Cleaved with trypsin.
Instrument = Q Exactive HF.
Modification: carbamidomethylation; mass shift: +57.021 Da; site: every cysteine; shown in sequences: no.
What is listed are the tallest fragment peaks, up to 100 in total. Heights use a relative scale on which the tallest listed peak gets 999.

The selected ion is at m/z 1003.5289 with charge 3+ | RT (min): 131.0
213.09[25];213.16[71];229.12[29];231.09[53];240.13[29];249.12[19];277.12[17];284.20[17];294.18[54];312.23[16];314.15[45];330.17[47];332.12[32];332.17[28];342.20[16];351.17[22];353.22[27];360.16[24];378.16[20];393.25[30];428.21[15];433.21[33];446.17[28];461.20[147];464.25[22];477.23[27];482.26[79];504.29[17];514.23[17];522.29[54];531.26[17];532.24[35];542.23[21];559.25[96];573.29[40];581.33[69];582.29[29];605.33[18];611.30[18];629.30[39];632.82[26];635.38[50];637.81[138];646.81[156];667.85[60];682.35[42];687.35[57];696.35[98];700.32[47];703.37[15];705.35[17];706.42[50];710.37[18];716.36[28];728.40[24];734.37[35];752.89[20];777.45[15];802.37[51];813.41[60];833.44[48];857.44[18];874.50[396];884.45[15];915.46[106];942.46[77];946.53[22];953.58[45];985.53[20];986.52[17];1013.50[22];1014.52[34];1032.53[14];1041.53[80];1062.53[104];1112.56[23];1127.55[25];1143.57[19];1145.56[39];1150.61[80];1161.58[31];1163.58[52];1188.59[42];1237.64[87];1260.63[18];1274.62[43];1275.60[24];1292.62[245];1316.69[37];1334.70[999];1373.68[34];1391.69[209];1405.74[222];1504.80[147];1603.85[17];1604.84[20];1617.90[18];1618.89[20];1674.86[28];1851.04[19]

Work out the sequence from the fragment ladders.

For precursor m/z 1003.5289 and charge 3+: neutral mass 3007.565 Da.

y series read C-terminus first; origin at water plus a proton (19.018):
y2 294.18: +275.16 = a mass that would fit F + K
y3 393.25: +99.07 = V
y4 522.29: +129.04 = E
y5 635.38: +113.09 = L/I
y6 706.42: +71.04 = A
y7 777.45: +71.03 = A
y8 874.50: +97.05 = P
y10 1150.61: +276.11 = a mass that would fit E + F
y11 1237.64: +87.03 = S
y12 1334.70: +97.06 = P
y13 1405.74: +71.04 = A
y15 1617.90: +212.16 = a mass that would fit L/I + V
How far from the last y ion to MH+? 1390.67 = an unassigned stretch

b series, N-terminal residue first, counted from a proton (1.007):
b(n) 446.17: +445.16 = an unassigned stretch
b(n) 559.25: +113.08 = L/I
b(n) 687.35: +128.10 = K
b(n) 802.37: +115.02 = D
b(n) 915.46: +113.09 = L/I
b(n) 1062.53: +147.07 = F
b(n) 1163.58: +101.05 = T
b(n) 1292.62: +129.04 = E
b(n) 1391.69: +99.07 = V
b(n) 1603.85: +212.16 = a mass that would fit L/I + V

Combined: <445.16>LKDLFTEV<212.16>APS<276.11>PAALEV<275.16>. These steps give only the mass of each gap. L stands for leucine or isoleucine, which have the same mass.

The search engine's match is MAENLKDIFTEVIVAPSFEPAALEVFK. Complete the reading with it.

445.16: MAEN, 445.163 by calculation
212.16: IV, 212.152 by calculation
276.11: FE, 276.111 by calculation
275.16: FK, 275.163 by calculation
Total: 3007.562 Da calculated, 3007.565 Da from the precursor.

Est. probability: 0.99
Annotation:
mz,ion
294.18,y2
393.25,y3
522.29,y4
635.38,y5
706.42,y6
777.45,y7
874.50,y8
1150.61,y10
1237.64,y11
1334.70,y12
667.85,y12++
1405.74,y13
703.37,y13++
1617.90,y15
446.17,b4
559.25,b5
687.35,b6
802.37,b7
915.46,b8
1062.53,b9
1163.58,b10
1292.62,b11
646.81,b11++
1391.69,b12
696.35,b12++
752.89,b13++
1603.85,b14
1674.86,b15
504.29,y4-H2O
985.53,y9-H2O
986.52,y9-NH3
1316.69,y12-H2O
542.23,b5-NH3
1145.56,b10-H2O
573.29,b10-H2O++
1274.62,b11-H2O
1275.60,b11-NH3
637.81,b11-H2O++
1373.68,b12-H2O
1143.57,b21-NH3++
531.26,a5
1504.80,precursor++
213.16,int(VI)
229.12,int(DI)
240.13,int(PAA)
249.12,int(FT)
277.12,int(FE)
284.20,int(IVA)
312.23,int(VIV)
330.17,int(TEV)
342.20,int(EVI)
353.22,int(PAAL)
360.16,int(FTE-H2O)
378.16,int(FTE)
428.21,int(AENL)
461.20,int(PSFE)
477.23,int(DIFT)
482.26,int(PAALE)
581.33,int(PAALEV)
1604.84,b14 M+1
1618.89,y15 M+1